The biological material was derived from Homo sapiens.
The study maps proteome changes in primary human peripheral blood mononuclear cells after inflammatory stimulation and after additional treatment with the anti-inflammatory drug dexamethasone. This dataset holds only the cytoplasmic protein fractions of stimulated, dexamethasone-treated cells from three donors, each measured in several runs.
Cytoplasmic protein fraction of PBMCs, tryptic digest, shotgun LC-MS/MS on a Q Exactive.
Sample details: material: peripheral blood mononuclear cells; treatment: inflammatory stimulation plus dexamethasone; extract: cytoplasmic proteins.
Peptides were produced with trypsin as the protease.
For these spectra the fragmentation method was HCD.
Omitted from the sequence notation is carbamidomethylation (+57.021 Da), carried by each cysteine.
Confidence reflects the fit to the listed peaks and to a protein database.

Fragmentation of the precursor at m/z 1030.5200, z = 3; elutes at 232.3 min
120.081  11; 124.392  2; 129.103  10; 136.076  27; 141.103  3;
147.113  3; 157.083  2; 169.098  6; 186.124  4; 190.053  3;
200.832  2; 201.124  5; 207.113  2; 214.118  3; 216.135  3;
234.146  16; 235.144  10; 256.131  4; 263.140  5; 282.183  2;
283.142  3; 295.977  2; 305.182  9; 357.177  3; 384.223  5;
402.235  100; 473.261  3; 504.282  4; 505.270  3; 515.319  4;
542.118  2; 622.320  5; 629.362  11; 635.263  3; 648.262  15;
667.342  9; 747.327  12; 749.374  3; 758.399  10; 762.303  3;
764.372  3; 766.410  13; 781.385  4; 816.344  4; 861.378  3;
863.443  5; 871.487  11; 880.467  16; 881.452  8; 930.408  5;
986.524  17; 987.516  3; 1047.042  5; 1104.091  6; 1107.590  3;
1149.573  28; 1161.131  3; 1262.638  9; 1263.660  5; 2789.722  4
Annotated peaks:
m/z 402.235: y4
m/z 1149.573: y10
m/z 136.076: immonium Y
m/z 986.524: y9
m/z 234.146: y2
m/z 880.467: b8
m/z 648.262: int. PESGYN
m/z 766.410: b7
m/z 120.081: immonium F
m/z 871.487: y8
m/z 629.362: y6
m/z 129.103: y1-18
m/z 758.399: y7
m/z 235.144: a2
m/z 305.182: y3
m/z 667.342: b6
m/z 169.098: int. PA
m/z 863.443: b8-17
m/z 201.124: int. SL
m/z 384.223: y4-18
m/z 263.140: b2
m/z 515.319: y5
m/z 256.131: int. PAS
m/z 186.124: int. VN-28
m/z 147.113: y1
m/z 357.177: int. LEN
m/z 141.103: int. PA-28
m/z 216.135: y2-18
m/z 214.118: int. VN
m/z 282.183: int. LPA
Proposed sequence: VYGSFLVNPESGYNVSLLYDLENLPASK picked at isotope +1
Assignment confidence: uncertain
Not ruled out: VYGSFLVNPESGYN(deam)VSLLYDLENLPASK (outside chance); VYGSFLVN(deam)PESGYNVSLLYDLENLPASK (outside chance)
Source protein: Actin-related protein 2/3 complex subunit 2 (ARPC2, O15144)
Species: Homo sapiens
Neutral mass: 3088.538 Da (M+1 peak)